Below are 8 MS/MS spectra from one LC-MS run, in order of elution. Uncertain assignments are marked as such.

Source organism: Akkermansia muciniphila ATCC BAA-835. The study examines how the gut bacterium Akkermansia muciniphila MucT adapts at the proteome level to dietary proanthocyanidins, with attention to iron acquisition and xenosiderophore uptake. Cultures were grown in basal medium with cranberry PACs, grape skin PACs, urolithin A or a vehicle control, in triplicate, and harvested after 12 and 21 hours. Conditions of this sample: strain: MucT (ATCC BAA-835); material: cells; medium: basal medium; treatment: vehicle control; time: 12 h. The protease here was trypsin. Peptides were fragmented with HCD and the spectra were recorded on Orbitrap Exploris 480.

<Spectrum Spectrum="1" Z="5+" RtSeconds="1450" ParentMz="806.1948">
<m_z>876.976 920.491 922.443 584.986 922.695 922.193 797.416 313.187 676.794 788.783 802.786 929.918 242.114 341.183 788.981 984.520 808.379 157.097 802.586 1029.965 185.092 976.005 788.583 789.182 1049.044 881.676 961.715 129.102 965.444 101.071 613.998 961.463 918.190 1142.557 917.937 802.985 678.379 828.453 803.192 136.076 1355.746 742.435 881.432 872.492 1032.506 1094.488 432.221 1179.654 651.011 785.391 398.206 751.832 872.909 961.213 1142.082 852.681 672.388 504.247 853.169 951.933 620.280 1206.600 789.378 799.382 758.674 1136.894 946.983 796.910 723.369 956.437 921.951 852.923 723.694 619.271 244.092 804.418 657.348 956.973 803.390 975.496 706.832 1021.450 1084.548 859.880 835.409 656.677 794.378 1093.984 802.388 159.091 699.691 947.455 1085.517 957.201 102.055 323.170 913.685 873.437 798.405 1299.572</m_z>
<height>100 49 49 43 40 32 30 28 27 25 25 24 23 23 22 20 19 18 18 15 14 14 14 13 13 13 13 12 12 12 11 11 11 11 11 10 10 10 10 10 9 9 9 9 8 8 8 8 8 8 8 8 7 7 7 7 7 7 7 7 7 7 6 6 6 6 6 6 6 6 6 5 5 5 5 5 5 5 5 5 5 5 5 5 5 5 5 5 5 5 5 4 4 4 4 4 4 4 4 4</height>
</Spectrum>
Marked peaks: 101.071 imm. Q, 102.055 imm. E, 129.102 y1-H2O, 136.076 imm. Y, 157.097 a2, 159.091 imm. W, 185.092 b2, 242.114 b3, 244.092 internal QD, 313.187 a4, 323.170 b4-H2O, 341.183 b4, 398.206 internal PGDK, 504.247 b5, 584.986 y16 3+, 613.998 y17 3+, 619.271 b6, 620.280 b6 isotope, 656.677 y18 3+, 672.388 y6, 678.379 y12 2+, 699.691 y19 3+, 723.369 y20 3+, 742.435 y13 2+, 751.832 b14 2+, 788.583 y36 5+, 788.783 y36 5+ isotope, 788.981 y36 5+ 2nd isotope, 789.182 y36 5+ 3rd isotope, 799.382 b15-H2O 2+, 802.388 prec-H2O 5+, 802.586 prec-NH3 5+, 802.786 prec-NH3 5+ isotope, 802.985 prec-NH3 5+ 2nd isotope, 803.192 prec-NH3 5+ 3rd isotope, 804.418 y22 3+, 808.379 b15 2+, 828.453 y15 2+, 872.492 y8, 876.976 y16 2+, 920.491 y17 2+, 929.918 b17 2+, 956.437 b27 3+, 965.444 b18 2+, 975.496 y18-H2O 2+, 976.005 y18-NH3 2+, 984.520 y18 2+, 1021.450 b19-NH3 2+, 1029.965 b19 2+, 1049.044 y19 2+, 1084.548 y20 2+, 1093.984 b20 2+, 1094.488 b20 2+ isotope, 1142.082 y21 2+, 1299.572 b12-H2O, 1355.746 y12
Putative peptide: SPGVYDANQNDRQGIQDAEQSPGDKPVTWSISRPNAK with an M+1 precursor - near certain, 98%
Monoisotopic mass: 4024.9263 Da; Explained intensity: 64%; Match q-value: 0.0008

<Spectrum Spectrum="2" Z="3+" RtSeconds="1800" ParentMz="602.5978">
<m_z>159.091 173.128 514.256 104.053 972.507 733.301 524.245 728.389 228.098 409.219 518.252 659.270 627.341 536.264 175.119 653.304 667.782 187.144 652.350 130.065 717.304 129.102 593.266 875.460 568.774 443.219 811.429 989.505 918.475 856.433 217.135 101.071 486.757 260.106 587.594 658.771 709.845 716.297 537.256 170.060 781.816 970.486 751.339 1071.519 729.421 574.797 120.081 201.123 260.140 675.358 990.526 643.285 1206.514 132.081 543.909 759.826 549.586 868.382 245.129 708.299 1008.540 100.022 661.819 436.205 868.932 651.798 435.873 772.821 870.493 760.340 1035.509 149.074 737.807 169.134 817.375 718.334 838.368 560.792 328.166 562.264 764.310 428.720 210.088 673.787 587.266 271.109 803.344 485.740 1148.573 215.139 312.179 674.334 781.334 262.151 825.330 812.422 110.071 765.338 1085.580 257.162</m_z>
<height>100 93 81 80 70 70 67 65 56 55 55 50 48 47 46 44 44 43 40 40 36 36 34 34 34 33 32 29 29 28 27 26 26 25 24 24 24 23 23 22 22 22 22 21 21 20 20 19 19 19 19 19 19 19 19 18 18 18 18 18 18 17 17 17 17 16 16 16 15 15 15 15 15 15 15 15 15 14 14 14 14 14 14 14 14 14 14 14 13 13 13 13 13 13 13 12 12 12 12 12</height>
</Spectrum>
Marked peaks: 101.071 imm. Q, 104.053 imm. M, 120.081 imm. F, 175.119 y1, 245.129 y2-NH3, 262.151 y2, 409.219 y3, 428.720 y7 2+, 485.740 y8 2+, 524.245 y4, 536.264 y9 2+, 643.285 y11-NH3 2+, 651.798 y11 2+, 652.350 y5, 764.310 b14-NH3 2+, 772.821 b14 2+, 856.433 y7, 970.486 y8, 1071.519 y9
Putative peptide: ACS[-18.0106]IM[+15.9949]QCTNGFKDFSR - very likely, 85%
Monoisotopic mass: 1804.7695 Da; Explained intensity: 21%; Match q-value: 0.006

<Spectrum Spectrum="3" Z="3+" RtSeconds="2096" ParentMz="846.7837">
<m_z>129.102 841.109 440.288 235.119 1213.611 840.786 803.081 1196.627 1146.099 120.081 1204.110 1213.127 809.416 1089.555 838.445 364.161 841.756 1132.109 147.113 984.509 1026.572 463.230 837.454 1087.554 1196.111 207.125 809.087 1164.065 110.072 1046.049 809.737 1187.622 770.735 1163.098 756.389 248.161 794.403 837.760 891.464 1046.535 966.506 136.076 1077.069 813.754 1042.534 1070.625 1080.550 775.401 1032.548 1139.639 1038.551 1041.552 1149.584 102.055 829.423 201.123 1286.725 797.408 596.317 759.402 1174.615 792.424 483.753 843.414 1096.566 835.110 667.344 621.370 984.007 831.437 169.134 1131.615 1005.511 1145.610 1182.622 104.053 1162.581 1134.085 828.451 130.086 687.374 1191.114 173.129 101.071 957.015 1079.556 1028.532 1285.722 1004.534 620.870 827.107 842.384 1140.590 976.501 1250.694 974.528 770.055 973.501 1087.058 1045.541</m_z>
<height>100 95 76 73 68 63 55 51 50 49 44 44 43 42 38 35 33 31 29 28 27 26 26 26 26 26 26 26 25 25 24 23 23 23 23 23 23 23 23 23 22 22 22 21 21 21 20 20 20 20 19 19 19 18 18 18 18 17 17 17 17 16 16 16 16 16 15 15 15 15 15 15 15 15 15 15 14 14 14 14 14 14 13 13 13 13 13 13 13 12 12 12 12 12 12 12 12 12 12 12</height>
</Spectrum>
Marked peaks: 101.071 imm. Q, 102.055 imm. E, 104.053 imm. M, 129.102 y1-H2O, 130.086 y1-NH3, 147.113 y1, 248.161 y2, 483.753 b8 2+, 596.317 b5, 621.370 y12 2+, 687.374 y7-H2O, 837.454 b7, 840.786 prec-H2O 3+, 841.109 prec-NH3 3+, 966.506 b8, 1046.049 b19 2+, 1080.550 b20-H2O 2+, 1089.555 b20 2+, 1134.085 y21-H2O 2+, 1146.099 b21 2+, 1182.622 y22-H2O 2+, 1187.622 b22-H2O 2+, 1196.627 b22 2+
Putative peptide: RPLNDLQEMAEGLPIRN[+0.9840]AASLTK - long shot, 25% or RPLNDLQ[+0.9840]EMAEGLPIRNAASLTK - long shot, 5%
The doubt is over which residue is modified.

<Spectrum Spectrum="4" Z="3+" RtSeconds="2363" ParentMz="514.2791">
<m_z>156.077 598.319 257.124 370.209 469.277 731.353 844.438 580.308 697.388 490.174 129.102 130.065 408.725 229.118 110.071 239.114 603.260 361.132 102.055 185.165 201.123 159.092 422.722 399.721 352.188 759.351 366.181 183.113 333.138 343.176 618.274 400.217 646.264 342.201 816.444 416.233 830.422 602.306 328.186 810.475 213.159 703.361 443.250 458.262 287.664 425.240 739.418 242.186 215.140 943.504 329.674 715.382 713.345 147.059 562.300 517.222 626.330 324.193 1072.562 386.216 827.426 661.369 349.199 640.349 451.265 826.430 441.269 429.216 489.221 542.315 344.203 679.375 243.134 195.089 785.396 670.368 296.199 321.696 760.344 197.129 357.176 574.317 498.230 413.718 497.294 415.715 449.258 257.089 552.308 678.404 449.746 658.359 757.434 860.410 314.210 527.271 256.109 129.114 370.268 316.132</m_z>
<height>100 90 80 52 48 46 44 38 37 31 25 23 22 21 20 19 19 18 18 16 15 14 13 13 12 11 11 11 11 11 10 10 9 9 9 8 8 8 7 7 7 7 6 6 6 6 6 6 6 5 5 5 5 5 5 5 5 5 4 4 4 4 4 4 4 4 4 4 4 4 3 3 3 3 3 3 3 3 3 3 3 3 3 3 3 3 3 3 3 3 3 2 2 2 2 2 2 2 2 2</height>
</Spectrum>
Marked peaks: 102.055 imm. E, 110.071 imm. H, 156.077 y1, 159.092 imm. W, 185.165 internal LV-CO, 197.129 internal LT-H2O, 201.123 internal VE-CO, 213.159 internal LV, 215.140 internal LT, 229.118 internal VE, 239.114 y2-H2O, 242.186 b2, 243.134 internal EL, 257.124 y2, 296.199 internal VLT-H2O, 314.210 internal VLT, 316.132 internal WE, 324.193 internal ELV-H2O, 328.186 internal VEV, 333.138 internal C[+71.0371]W-CO, 342.201 internal ELV, 349.199 y6 2+, 357.176 b5-H2O 2+, 361.132 internal C[+71.0371]W, 366.181 b5 2+, 370.209 y3, 413.718 b6-H2O 2+, 416.233 b3, 422.722 b6 2+, 429.216 internal WEL, 441.269 internal LVEV, 443.250 internal EVLT, 451.265 y4-H2O, 469.277 y4, 490.174 internal C[+71.0371]WE, 574.317 a4, 580.308 y5-H2O, 598.319 y5, 602.306 b4, 603.260 internal C[+71.0371]WEL, 618.274 internal KC[+71.0371]WE, 679.375 y6-H2O, 697.388 y6, 703.361 a5, 713.345 b5-H2O, 731.353 b5, 810.475 y7, 816.444 a6, 826.430 b6-H2O, 844.438 b6, 943.504 b7
Putative peptide: LKC[+71.0371]WELVEVLTH - very likely, 90%
Monoisotopic mass: 1539.8119 Da; Explained intensity: 76%; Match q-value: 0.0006

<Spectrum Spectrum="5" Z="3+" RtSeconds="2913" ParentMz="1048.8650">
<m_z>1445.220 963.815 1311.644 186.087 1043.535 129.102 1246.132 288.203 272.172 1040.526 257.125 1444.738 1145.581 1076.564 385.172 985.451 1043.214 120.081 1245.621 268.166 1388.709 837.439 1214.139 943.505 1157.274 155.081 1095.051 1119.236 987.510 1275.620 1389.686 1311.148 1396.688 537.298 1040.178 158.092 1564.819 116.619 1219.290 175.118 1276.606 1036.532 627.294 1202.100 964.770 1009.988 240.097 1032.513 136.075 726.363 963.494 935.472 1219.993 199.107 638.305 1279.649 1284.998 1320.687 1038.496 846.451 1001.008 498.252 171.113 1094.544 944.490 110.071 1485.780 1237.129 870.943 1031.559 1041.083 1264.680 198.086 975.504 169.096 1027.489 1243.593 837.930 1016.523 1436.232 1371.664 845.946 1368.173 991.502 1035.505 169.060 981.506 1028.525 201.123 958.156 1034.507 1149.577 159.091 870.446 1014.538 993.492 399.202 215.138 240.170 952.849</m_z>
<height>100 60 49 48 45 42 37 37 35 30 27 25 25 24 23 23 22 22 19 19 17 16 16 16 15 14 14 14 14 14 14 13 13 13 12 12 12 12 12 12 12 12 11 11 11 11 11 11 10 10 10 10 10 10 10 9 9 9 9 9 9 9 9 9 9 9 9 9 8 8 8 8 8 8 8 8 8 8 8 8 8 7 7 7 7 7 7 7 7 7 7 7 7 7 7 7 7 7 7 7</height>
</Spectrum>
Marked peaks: 120.081 imm. F, 129.102 y1-H2O, 136.075 imm. Y, 158.092 a2, 169.060 b2-NH3, 186.087 b2, 240.097 b3-NH3, 257.125 b3, 268.166 internal PGI, 638.305 b7-NH3, 837.439 b9-H2O, 870.943 y15 2+, 1009.988 y17 2+, 1095.051 y19 2+, 1145.581 y20 2+, 1202.100 y21 2+, 1237.129 y22-NH3 2+, 1245.621 y22 2+, 1246.132 y22 2+ isotope, 1311.148 y23 2+, 1320.687 y11, 1371.664 b26 2+, 1436.232 y26-NH3 2+, 1444.738 y26 2+
Putative peptide: NAAPGIMSLTGIYDEGSFQ[+0.9840]MLMRGLSQKK - toss-up, 50% or NAAPGIMSLTGIYDEGSFQMLMRGLSQ[+0.9840]KK - long shot, 30%
The doubt is over which residue is modified.

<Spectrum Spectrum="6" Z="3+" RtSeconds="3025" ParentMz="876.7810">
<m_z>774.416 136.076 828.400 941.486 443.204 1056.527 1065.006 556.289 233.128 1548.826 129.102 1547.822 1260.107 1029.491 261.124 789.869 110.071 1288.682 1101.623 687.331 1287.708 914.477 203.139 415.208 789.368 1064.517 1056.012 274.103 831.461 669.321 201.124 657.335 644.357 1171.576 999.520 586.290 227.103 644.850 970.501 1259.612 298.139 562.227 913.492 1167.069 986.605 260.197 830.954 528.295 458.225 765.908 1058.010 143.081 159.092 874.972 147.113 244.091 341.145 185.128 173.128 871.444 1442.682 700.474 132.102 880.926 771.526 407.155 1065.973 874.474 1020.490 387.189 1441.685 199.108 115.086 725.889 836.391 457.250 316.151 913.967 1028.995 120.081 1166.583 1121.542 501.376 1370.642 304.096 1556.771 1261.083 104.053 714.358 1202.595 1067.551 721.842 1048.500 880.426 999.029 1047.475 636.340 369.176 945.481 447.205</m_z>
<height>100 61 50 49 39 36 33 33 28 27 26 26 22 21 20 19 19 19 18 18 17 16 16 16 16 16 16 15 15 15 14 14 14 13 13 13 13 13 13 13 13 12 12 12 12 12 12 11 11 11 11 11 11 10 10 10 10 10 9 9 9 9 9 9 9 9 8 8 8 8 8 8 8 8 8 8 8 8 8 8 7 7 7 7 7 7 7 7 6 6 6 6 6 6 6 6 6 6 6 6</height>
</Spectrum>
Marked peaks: 104.053 imm. M, 132.102 y1, 185.128 y2-H2O, 203.139 y2, 274.103 b3, 369.176 b4-H2O, 387.189 b4, 458.225 b5, 669.321 b8-H2O, 687.331 b8, 874.474 y9, 913.967 y18-H2O 2+, 914.477 y18-NH3 2+, 1029.491 b21 2+, 1056.527 y11-H2O, 1065.006 b22 2+, 1121.542 b23 2+
Putative peptide: TGDLATGAPGEIRVN[+0.9840]TAEMGDAIIAAL - likely, 75%

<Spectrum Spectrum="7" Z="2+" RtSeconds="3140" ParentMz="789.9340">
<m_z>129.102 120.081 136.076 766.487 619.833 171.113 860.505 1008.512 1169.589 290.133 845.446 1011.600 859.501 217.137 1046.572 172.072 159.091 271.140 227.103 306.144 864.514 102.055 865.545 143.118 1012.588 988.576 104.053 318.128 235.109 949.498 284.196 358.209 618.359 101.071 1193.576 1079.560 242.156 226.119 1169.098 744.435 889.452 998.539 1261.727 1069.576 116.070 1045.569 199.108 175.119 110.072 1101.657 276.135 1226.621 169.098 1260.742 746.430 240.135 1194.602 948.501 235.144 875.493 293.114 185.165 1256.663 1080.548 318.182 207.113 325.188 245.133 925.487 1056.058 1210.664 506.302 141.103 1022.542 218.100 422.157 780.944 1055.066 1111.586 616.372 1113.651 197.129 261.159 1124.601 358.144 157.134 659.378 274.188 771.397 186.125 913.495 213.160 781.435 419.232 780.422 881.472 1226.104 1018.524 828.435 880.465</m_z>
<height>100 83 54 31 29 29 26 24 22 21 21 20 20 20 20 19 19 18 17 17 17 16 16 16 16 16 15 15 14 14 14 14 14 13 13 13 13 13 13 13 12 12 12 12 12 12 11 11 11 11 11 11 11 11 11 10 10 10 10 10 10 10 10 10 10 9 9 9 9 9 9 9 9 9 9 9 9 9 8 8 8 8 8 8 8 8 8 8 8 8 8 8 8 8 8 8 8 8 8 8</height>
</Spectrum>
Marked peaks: 104.053 imm. M, 120.081 imm. F, 129.102 y1-H2O, 159.091 imm. W, 290.133 a2, 318.128 b2, 358.209 y3, 766.487 y7, 780.422 prec-H2O 2+, 865.545 y8, 1008.512 b8, 1113.651 y10, 1260.742 y11
Putative peptide: WMFTFVPVLVNPK with an M+1 precursor - toss-up, 55%

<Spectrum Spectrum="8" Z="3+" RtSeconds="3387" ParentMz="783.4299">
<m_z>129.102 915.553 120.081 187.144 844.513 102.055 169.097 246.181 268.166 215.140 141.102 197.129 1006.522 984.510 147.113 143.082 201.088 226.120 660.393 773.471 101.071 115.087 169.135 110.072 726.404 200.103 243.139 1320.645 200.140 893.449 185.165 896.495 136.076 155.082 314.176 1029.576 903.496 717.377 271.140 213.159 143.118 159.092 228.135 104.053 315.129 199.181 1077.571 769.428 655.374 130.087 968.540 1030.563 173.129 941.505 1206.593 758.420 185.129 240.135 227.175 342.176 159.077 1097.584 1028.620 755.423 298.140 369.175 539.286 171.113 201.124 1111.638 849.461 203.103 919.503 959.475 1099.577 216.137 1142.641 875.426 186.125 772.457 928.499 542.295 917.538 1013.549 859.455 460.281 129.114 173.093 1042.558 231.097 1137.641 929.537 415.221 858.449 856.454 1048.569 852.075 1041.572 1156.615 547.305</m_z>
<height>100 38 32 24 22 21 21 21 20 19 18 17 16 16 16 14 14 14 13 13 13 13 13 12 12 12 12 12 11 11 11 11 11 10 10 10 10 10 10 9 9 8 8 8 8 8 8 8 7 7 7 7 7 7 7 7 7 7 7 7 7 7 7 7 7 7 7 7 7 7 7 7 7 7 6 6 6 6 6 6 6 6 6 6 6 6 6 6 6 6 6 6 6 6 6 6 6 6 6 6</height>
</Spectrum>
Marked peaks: 102.055 imm. E, 120.081 imm. F, 129.102 y1-H2O, 130.087 y1-NH3, 147.113 y1, 173.129 y3 2+, 246.181 y2, 315.129 internal AEN, 415.221 internal IDSV, 539.286 b10 2+, 547.305 y5, 660.393 y6, 717.377 b13 2+, 773.471 y7, 844.513 y8, 875.426 b8-H2O, 893.449 b8, 915.553 y9, 928.499 y18-NH3 2+, 1006.522 b9, 1028.620 y10, 1077.571 b10, 1206.593 b11, 1320.645 b12
Putative peptide: KLSFSNESIAENIAALIDSVVK - near certain, 99%
Monoisotopic mass: 2347.2635 Da; Explained intensity: 37%; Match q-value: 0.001; Cleavage: one end was not made by the enzyme